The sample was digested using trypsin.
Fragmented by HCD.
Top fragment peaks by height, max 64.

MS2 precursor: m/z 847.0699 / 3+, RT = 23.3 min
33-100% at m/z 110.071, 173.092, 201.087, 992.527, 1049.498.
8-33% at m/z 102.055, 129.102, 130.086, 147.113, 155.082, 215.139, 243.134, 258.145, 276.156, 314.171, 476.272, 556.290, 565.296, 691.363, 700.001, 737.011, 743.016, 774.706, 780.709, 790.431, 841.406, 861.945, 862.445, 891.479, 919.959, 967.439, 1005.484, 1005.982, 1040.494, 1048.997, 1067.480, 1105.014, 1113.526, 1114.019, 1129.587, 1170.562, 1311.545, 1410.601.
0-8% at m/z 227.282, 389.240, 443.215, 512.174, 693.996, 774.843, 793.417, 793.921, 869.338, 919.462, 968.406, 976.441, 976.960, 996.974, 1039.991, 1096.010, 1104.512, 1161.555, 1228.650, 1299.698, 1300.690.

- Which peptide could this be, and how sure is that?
  AELESGDDHSAQAVHTTVSQSLEK
Assignment confidence: firm, 99%

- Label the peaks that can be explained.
  y1 (147.113); y2 (276.156); y3 (389.240); y4 (476.272); y6 (691.363); y7 (790.431); y8 (891.479); y9 (992.527); y10 (1129.587); y10++ (565.296); y11 (1228.650); y12 (1299.698); y15++ (793.417); y16++ (861.945); y17++ (919.462); y19++ (1005.484); y20++ (1048.997); y21++ (1113.526); b2 (201.087); b3 (314.171); b4 (443.215); b13 (1311.545); y1-H2O (129.102); y1-NH3 (130.086); y2-H2O (258.145); y10-H2O++ (556.290); y19-NH3++ (996.974); y20-H2O++ (1039.991); y21-H2O++ (1104.512); y21-NH3++ (1105.014); y22-NH3++ (1161.555); b21-NH3++ (1067.480); a2 (173.092); int(EL-CO) (215.139); int(EL) (243.134); imm(E) (102.055); imm(H) (110.071); y15++ M+1 (793.921); y16++ M+1 (862.445); y17++ M+1 (919.959); y20-H2O++ M+1 (1040.494); y12 M+1 (1300.690)

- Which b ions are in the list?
  b2, b3, b4 and b13.

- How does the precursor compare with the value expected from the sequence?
  Using the theoretical m/z of 847.0684, one obtains an error of +1.8 ppm.

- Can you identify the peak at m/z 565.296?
  Identity of m/z 565.296: y10++ - the last 10 residues (HTTVSQSLEK), charge 2+.

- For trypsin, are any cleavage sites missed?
  Missed sites: 0.